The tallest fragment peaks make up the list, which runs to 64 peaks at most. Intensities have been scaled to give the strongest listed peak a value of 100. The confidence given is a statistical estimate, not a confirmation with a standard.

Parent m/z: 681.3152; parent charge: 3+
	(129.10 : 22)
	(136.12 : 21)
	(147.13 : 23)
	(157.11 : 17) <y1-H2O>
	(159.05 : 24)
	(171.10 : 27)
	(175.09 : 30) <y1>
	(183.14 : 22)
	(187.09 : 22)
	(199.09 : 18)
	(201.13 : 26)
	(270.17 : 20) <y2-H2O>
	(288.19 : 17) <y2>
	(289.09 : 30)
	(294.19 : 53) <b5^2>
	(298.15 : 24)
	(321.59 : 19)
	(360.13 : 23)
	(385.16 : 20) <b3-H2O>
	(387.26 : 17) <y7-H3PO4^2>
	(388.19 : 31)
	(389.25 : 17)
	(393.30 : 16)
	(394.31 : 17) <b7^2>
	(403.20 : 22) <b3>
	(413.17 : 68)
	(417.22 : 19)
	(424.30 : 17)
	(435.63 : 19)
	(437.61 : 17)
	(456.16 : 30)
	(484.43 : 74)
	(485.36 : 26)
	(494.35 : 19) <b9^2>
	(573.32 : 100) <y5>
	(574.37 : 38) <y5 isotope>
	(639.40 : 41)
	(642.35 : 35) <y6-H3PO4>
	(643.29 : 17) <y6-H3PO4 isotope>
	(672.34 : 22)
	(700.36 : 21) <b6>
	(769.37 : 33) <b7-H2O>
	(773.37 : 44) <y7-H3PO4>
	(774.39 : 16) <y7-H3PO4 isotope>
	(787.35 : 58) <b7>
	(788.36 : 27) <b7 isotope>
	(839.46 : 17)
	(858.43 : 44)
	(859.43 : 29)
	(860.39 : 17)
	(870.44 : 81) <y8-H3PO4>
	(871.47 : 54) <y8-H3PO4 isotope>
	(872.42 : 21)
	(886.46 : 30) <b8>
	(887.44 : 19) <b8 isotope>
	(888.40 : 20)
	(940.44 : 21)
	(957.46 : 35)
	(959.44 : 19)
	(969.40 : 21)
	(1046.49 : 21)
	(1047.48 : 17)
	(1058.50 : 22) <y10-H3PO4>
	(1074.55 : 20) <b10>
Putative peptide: MDRPSISVTSPMS[+79.9663]PGMLR
Match probability: 99%
Modifications: phosphorylation on S13; Molecular formula: C81H141N24O29PS3; Precursor mass error: +2.0 ppm; Intensity explained: 46%; From protein: Regulating synaptic membrane exocytosis protein 2 (Rims2, Q9EQZ7); Precursor neutral mass: 2040.924 Da

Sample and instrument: organism=Mus musculus. Tandem mass spectra were obtained on Orbitrap Fusion Lumos. Expect fragment mass errors of up to 0.5 m/z.